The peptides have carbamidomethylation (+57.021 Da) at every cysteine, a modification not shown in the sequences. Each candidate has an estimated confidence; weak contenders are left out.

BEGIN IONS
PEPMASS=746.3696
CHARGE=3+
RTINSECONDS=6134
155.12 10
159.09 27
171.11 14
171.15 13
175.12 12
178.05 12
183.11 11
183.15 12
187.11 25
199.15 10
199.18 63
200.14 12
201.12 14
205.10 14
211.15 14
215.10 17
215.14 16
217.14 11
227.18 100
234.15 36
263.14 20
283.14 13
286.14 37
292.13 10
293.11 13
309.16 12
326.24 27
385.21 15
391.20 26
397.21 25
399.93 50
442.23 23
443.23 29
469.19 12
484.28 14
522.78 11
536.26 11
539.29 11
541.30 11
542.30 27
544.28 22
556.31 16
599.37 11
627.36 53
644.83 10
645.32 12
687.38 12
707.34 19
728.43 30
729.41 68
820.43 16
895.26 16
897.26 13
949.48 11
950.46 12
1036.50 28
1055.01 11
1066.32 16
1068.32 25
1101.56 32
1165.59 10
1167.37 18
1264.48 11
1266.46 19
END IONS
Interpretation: KAENIKDCLESELYFYSK [very strong, 99%]
Mods: only the fixed ones
Calculated mass: 2236.0722 Da
Error: +6.6 ppm
Explained intensity: 19%
Bond coverage: 11 of 17
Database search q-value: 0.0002
Source protein: Peptidase S9 prolyl oligopeptidase catalytic domain-containing protein (NEMVEDRAFT_v1g163628, A7RWV1)
Protein's organism: Nematostella vectensis
Observed mass: 2236.087 Da
Peak annotations: 183.11 b2-17, 200.14 b2, 234.15 y2, 397.21 y3, 443.23 b4, 539.29 b5-17, 544.28 y4, 556.31 b5, 707.34 y5, 820.43 y6, 949.48 y7, 1036.50 y8, 1055.01 y17^2

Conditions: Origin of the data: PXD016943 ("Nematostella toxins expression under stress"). The sample comes from Nematostella vectensis. Experimental condition: material: whole polyps (3 females pooled); strain: North Carolina population; treatment: control (20 °C, normal conditions). Proteins were proteolysed with trypsin. How were the spectra acquired? On Q Exactive, using HCD.